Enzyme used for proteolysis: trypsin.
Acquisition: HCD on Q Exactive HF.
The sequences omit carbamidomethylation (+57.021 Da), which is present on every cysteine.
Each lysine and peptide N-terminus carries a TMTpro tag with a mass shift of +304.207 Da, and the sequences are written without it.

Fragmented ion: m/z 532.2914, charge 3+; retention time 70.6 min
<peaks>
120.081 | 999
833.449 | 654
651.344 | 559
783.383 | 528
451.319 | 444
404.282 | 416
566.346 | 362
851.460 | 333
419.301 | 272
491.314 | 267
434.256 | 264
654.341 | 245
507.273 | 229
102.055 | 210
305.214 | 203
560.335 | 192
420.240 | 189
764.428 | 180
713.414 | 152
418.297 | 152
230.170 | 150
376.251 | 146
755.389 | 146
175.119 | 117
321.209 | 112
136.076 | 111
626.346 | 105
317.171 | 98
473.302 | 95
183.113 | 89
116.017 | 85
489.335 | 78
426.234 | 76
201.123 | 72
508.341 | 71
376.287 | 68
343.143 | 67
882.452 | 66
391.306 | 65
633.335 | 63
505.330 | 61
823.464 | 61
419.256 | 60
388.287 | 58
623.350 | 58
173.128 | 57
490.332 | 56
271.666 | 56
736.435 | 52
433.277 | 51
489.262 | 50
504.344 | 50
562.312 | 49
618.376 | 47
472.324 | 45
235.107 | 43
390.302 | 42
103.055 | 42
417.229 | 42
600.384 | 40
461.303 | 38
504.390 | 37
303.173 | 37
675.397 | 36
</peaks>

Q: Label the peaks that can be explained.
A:
  451.319 y1+
  566.346 y2+
  713.414 y3+
  420.240 b1+
  507.273 b2+
  654.341 b3+
  783.383 b4+
  882.452 b5+
  489.262 b2-H2O+
  626.346 a3+
  755.389 a4+
  102.055 Imm-E
  120.081 Imm-F
  305.214 cleaved tag

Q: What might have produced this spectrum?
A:
1. DSFEVFDK | 99%

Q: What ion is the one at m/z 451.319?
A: That's y1+ at m/z 451.319, in other words the last residue (K), charge 1+.

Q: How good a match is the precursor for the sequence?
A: Against the calculated m/z of 532.2918, the error is -0.8 ppm.

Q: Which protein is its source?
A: Glycerol-3-phosphate 2-O-acyltransferase 4 (GPAT4, Q9LMM0), residues 113 to 120; it is shared, with other genes numbering 2.

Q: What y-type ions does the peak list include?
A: y1, y2 and y3.